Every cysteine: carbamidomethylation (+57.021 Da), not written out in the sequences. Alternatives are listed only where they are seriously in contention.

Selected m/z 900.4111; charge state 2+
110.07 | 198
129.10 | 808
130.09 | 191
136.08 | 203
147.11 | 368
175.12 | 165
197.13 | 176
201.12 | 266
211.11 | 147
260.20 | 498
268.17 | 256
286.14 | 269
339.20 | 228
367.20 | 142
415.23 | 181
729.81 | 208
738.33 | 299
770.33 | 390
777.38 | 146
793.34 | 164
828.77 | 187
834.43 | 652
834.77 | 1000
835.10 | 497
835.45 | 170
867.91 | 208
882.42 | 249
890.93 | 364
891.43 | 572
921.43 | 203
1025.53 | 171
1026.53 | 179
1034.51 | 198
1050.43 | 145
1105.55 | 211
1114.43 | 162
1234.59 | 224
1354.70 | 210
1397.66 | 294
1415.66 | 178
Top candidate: FIPGSALNGM(ox)VEM(ox)MDR (0.40) / FIPGSALNGM(ox)VEMM(ox)DR (0.30) / FIPGSALNGMVEM(ox)M(ox)DR (0.20)
The peaks do not settle the modification site.
Protein: Isoleucine--tRNA ligase, mitochondrial (IARS2, Q9NSE4)
Position in protein: 501-516
Protein's organism: Homo sapiens
Measured neutral mass: 1798.808 Da
Peak assignments (best match): {"175.12": "y1", "1114.43": "y9", "770.33": "y14^2+", "415.23": "b4", "1050.43": "y9-64", "738.33": "y14-64^2+"}

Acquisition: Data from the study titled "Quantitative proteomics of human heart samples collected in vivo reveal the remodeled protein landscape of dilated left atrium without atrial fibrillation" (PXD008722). organism=Homo sapiens. Recorded for this sample: material: right atrium biopsy; clinical group: mitral valve regurgitation; fraction: 12. Digestion enzyme: trypsin. Recorded with HCD fragmentation (instrument: Q Exactive).